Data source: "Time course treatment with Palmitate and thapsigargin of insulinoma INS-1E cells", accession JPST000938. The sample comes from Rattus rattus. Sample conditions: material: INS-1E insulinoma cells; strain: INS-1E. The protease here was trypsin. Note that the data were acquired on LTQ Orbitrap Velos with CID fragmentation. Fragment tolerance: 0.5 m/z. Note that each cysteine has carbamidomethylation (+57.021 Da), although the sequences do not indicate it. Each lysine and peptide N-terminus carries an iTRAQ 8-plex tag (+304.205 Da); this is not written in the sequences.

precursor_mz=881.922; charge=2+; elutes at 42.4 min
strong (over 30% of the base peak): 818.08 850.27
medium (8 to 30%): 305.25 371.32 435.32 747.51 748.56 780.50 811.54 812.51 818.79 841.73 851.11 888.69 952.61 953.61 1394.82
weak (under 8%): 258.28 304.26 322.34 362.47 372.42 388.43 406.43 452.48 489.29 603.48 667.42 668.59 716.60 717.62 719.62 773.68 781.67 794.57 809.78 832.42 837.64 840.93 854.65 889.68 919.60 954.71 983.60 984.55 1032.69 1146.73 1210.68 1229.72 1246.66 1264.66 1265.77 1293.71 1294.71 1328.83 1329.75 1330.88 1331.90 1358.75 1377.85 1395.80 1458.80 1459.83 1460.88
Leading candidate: TM(+15.99)NLGDFNDIM(+15.99)R
Chance of being right: 90%
Mods: oxidation on M2 and oxidation on M11
Elemental formula: C66[13C]7H119N20[15N]O25S2
Bonds covered: 8 of 11
Interpreted peaks: y2-H2O = 304.26; y2-NH3 = 305.25; y2 = 322.34; b1 = 406.43; y3 = 435.32; b3 = 667.42; b4 = 780.50; b4 13C = 781.67; y6-NH3 = 794.57; y6 = 811.54; y6 13C = 812.51; b5 = 837.64; b6 = 952.61; b6 13C = 953.61; y8 = 983.60; y8 13C = 984.55; y10 = 1210.68; b9 = 1328.83; b9 13C = 1329.75